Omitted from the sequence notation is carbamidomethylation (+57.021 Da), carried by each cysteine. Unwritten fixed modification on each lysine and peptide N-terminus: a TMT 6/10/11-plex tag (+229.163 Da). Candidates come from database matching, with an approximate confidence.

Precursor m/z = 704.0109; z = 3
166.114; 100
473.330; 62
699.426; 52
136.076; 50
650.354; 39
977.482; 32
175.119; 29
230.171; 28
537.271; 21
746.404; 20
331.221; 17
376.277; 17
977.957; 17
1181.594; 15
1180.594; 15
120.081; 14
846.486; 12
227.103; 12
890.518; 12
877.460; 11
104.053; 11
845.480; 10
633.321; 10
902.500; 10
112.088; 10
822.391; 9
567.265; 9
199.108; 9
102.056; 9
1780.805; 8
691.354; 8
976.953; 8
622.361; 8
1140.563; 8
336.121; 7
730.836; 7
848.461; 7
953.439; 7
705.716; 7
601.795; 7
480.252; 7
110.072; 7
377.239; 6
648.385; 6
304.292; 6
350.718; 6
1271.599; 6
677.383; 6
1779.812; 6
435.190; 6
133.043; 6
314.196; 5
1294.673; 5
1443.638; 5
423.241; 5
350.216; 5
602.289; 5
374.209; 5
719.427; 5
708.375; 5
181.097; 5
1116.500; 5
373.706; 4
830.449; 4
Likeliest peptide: FCIPTEYMMYVDRR (99%)
Mods: only the fixed ones | Molecular formula: C91[13C]4H145N22[15N]O25S3 | Matched intensity: 53% | Cleavages seen: 10 of 13 | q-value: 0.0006 | Source protein: Thyrotropin subunit beta (Tshb, P04652) | Organism: Rattus norvegicus | Observed mass: 2109.011 Da
Peaks accounted for: 175.119 y1 | 331.221 y2 | 166.114 y2(2+) | 708.375 y5 | 567.265 y8(2+) | 730.836 y11(2+) | 377.239 b1 | 537.271 b2 | 650.354 b3 | 848.461 b5 | 1140.563 b7 | 1271.599 b8 | 1779.812 b12 | 314.196 y2-17 | 691.354 y5-17 | 822.391 y6-17 | 953.439 y7-17 | 1116.500 y8-17 | 1443.638 y11-17 | 830.449 b5-18 | 622.361 a3 | 181.097 internal-PT-18 | 199.108 internal-PT | 102.056 immonium E | 104.053 immonium M | 112.088 immonium R-17 | 120.081 immonium F | 133.043 immonium C(cam) | 136.076 immonium Y | 230.171 tag ion | 1780.805 b12+i

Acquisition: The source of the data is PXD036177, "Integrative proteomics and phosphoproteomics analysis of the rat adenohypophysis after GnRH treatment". Sample origin: Rattus norvegicus. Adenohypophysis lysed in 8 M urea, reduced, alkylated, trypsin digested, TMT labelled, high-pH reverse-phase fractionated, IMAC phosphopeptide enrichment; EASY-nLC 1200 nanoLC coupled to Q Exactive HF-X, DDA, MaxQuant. Conditions of this sample: material: adenohypophysis; multiplexed conditions: negative control and GnRH (gonadorelin) treated. The peptides result from digestion with trypsin. The peptide ions were fragmented by HCD.